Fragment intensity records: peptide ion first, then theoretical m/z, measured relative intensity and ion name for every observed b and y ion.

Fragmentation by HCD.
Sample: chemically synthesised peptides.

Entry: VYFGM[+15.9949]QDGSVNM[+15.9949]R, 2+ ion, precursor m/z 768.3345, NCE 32
BEGIN PEAKS
175.119 ... 13 y(1)
263.139 ... 100 b(2)
322.154 ... 11 y(2)
340.163 ... 1 y(6)^2
410.207 ... 6 b(3)
436.197 ... 39 y(3)
461.706 ... 5 y(8)^2
467.229 ... 7 b(4)
535.266 ... 14 y(4)
563.734 ... 7 y(10)^2
614.264 ... 4 b(5)
622.298 ... 16 y(5)
637.269 ... 25 y(11)^2
679.319 ... 68 y(6)
718.800 ... 6 y(12)^2
742.323 ... 2 b(6)
794.346 ... 48 y(7)
857.350 ... 2 b(7)
922.405 ... 44 y(8)
1001.403 ... 1 b(9)
1069.440 ... 8 y(9)
1100.472 ... 1 b(10)
1126.462 ... 32 y(10)
1273.530 ... 16 y(11)
1436.593 ... 1 y(12)
END PEAKS

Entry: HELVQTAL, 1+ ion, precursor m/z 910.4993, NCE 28
BEGIN PEAKS
267.109 ... 67 b(2)
380.193 ... 63 b(3)
479.261 ... 100 b(4)
607.320 ... 73 b(5)
708.367 ... 44 b(6)
779.405 ... 56 b(7)
END PEAKS

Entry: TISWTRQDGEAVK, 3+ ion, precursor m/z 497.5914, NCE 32
BEGIN PEAKS
147.113 ... 18 y(1)
159.113 ... 1 y(3)^2
215.139 ... 13 b(2)
246.181 ... 5 y(2)
302.171 ... 1 b(3)
317.218 ... 4 y(3)
451.738 ... 1 y(8)^2
488.250 ... 3 b(4)
502.262 ... 7 y(9)^2
503.282 ... 6 y(5)
589.298 ... 1 b(5)
595.302 ... 14 y(10)^2
638.818 ... 100 y(11)^2
695.360 ... 5 y(12)^2
END PEAKS

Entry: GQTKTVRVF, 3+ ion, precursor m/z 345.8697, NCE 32
BEGIN PEAKS
166.086 ... 32 y(1)
186.087 ... 9 b(2)
265.155 ... 6 y(2)
375.237 ... 10 y(6)^2
421.256 ... 36 y(3)
520.324 ... 38 y(4)
621.372 ... 100 y(5)
749.467 ... 9 y(6)
END PEAKS

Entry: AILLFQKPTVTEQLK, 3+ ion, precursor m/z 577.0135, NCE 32
BEGIN PEAKS
147.113 ... 32 y(1)
185.128 ... 79 b(2)
260.197 ... 14 y(2)
298.213 ... 37 b(3)
388.255 ... 6 y(3)
458.261 ... 6 y(8)^2
517.298 ... 4 y(4)
522.308 ... 16 y(9)^2
586.338 ... 4 y(10)^2
618.346 ... 20 y(5)
659.872 ... 35 y(11)^2
716.414 ... 39 y(12)^2
717.414 ... 20 y(6)
772.956 ... 27 y(13)^2
818.462 ... 8 y(7)
915.515 ... 100 y(8)
1043.609 ... 19 y(9)
1171.668 ... 5 y(10)
1318.737 ... 6 y(11)
END PEAKS

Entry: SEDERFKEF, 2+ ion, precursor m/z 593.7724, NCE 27
BEGIN PEAKS
166.086 ... 11 y(1)
217.082 ... 24 b(2)
295.129 ... 7 y(2)
332.109 ... 7 b(3)
363.700 ... 1 y(5)^2
423.224 ... 4 y(3)
428.222 ... 20 y(6)^2
446.712 ... 8 b(7)^2
461.151 ... 2 b(4)
485.735 ... 15 y(7)^2
511.233 ... 100 b(8)^2
550.256 ... 6 y(8)^2
570.292 ... 3 y(4)
617.253 ... 9 b(5)
726.393 ... 6 y(5)
764.321 ... 11 b(6)
855.436 ... 10 y(6)
892.416 ... 56 b(7)
970.463 ... 33 y(7)
1021.458 ... 9 b(8)
1099.505 ... 2 y(8)
END PEAKS